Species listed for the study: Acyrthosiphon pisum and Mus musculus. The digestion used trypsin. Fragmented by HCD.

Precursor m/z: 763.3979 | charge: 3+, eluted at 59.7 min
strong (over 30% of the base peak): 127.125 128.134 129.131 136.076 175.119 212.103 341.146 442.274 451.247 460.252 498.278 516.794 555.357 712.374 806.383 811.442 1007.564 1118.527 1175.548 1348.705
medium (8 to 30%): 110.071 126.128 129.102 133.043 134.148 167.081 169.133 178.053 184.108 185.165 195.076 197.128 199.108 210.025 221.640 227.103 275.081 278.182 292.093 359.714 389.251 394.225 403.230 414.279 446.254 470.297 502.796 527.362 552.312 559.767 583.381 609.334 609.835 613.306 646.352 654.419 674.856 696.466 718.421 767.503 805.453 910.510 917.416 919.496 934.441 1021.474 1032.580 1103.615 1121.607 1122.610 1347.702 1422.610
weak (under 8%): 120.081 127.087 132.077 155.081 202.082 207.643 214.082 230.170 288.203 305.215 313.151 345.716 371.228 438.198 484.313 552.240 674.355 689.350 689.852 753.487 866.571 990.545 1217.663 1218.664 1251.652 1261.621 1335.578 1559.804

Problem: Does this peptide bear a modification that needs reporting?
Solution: Yep: carbamidomethylation on C10 and carbamidomethylation on C15.

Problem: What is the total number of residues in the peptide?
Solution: 20 residues long.

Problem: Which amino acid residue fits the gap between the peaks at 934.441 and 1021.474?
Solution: Delta = 87.033; match: serine (S) (residue mass 87.032).

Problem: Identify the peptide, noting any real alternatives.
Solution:
1) LVKEIIAVSC[+57.0215]GPSQC[+57.0215]QETIR: 0.99

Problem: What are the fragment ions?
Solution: 133.04 immonium C(cam) | 175.12 y1 | 185.17 a2 | 288.20 y2 | 389.25 y3 | 470.30 b4 | 559.77 y9 2+ | 583.38 b5 | 646.35 y5 | 696.47 b6 | 767.50 b7 | 806.38 y6 | 866.57 b8 | 917.42 y7-NH3 | 934.44 y7 | 1021.47 y8 | 1118.53 y9 | 1175.55 y10 | 1335.58 y11 | 1422.61 y12

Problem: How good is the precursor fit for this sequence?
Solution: We calculate m/z 763.3961, so the error is +2.4 ppm.